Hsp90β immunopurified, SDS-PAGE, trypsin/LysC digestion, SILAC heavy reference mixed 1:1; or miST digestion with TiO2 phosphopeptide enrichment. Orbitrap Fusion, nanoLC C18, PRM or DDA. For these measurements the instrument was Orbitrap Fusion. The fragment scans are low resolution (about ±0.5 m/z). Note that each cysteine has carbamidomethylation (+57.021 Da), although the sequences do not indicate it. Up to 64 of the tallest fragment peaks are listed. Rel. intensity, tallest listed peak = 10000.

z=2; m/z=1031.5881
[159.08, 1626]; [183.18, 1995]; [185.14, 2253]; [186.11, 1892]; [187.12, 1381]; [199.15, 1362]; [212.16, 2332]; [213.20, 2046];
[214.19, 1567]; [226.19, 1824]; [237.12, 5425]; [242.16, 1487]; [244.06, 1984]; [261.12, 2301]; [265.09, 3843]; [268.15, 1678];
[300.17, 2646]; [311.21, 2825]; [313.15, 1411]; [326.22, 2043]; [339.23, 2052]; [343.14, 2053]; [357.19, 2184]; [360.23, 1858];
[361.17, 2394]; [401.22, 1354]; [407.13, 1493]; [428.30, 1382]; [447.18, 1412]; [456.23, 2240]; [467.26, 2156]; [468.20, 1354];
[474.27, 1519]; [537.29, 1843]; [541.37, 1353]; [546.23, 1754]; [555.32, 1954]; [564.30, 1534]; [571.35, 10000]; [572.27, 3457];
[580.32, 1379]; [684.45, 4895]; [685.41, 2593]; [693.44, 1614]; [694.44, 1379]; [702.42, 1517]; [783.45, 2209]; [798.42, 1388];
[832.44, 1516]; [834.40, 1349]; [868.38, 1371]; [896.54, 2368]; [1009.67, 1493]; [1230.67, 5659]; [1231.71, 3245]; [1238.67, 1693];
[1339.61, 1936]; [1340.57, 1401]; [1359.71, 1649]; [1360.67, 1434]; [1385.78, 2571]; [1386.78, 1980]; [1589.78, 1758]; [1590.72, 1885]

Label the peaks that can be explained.
571.35 (y_5), 237.12 (a_2), 684.45 (y_6), 265.09 (b_2), 572.27 (y_5 M+1), 311.21 (y_3), 685.41 (y_6 M+1), 1385.78 (y_12), 896.54 (y_8), 212.16 (y_2), 456.23 (y_4-H2O), 783.45 (y_7), 1386.78 (y_12 M+1), 360.23 (b_3-H2O), 546.23 (b_5-H2O), 1238.67 (y_11), 693.44 (y_12 2+), 564.30 (b_5), 474.27 (y_4), 407.13 (a_4), 1009.67 (y_9)

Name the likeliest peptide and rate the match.
TYIGEIFTQILVLPYVGK(+8) - near certain, 99%

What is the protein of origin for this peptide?
Serpin B6 (SERPINB6, P35237), residues 209 to 226.

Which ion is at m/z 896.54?
Assignment for m/z 896.54: y_8, i.e. the last 8 residues (LVLPYVGK), charge 1+.

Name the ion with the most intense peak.
The peak at m/z 571.35 comes from y_5, that is, the last 5 residues (PYVGK), charge 1+.

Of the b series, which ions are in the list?
b2 and b5.